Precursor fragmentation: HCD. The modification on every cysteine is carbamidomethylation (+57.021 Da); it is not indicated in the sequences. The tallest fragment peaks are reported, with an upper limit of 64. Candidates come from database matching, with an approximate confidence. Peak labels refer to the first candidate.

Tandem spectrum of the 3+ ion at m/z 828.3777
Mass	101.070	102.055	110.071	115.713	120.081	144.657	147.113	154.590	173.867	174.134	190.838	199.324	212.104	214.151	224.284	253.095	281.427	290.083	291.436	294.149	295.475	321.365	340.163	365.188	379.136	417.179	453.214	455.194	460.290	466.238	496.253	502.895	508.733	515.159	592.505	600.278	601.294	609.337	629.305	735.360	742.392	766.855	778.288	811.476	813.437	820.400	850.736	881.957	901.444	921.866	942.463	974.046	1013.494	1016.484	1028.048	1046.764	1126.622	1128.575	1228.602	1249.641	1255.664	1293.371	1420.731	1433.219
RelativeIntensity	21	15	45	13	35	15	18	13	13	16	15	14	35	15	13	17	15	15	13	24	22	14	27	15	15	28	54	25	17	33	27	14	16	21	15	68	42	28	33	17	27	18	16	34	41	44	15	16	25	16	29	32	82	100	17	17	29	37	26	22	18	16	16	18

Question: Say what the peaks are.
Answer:
mz,ion
1013.494,y9
600.278,b5
453.214,b4
110.071,imm H
813.437,y7
120.081,imm F
466.238,y4
629.305,y5
942.463,y8
417.179,internal DFPG
340.163,b6-H2O^2+
742.392,y6
901.444,b8
455.194,internal DPNQ
294.149,y2
101.070,imm Q
147.113,y1
508.733,b9^2+
102.055,imm E
365.188,y3

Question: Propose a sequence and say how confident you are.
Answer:
#1 SIHDFPGFDPNQDAEALYTAM[Oxidation]K (firm, 99%)

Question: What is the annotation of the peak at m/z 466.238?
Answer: m/z 466.238 = y4; the last 4 residues (TAMK), charge 1+.

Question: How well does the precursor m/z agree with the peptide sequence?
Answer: Since the calculated m/z is 828.3776, the error works out to +0.1 ppm.

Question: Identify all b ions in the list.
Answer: b4, b5, b8 and b9.

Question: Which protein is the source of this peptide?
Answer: Annexin A6 (ANXA6, P08133), residues 13 to 34.